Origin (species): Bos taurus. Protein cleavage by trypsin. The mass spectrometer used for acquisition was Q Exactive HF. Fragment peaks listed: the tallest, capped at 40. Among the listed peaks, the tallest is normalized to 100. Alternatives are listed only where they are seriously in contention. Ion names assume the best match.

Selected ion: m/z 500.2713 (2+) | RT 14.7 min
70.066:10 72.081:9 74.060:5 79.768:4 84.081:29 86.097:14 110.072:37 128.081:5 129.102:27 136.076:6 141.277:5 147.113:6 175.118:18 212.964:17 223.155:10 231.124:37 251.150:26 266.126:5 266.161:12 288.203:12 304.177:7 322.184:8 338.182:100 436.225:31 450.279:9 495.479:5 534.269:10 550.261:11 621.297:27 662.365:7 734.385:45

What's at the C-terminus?
R, arginine.

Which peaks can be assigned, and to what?
m/z 175.118: y1
m/z 338.182: y2
m/z 550.261: y4
m/z 621.297: y5
m/z 734.385: y6
m/z 436.225: y7(2+)
m/z 266.161: b2
m/z 450.279: b4
m/z 662.365: b6
m/z 223.155: internal HL-CO
m/z 251.150: internal HL
m/z 322.184: internal HLA
m/z 70.066: immonium P
m/z 84.081: immonium K-NH3
m/z 86.097: immonium L/I
m/z 110.072: immonium H
m/z 136.076: immonium Y

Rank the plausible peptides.
- KHLAPDYR - almost certain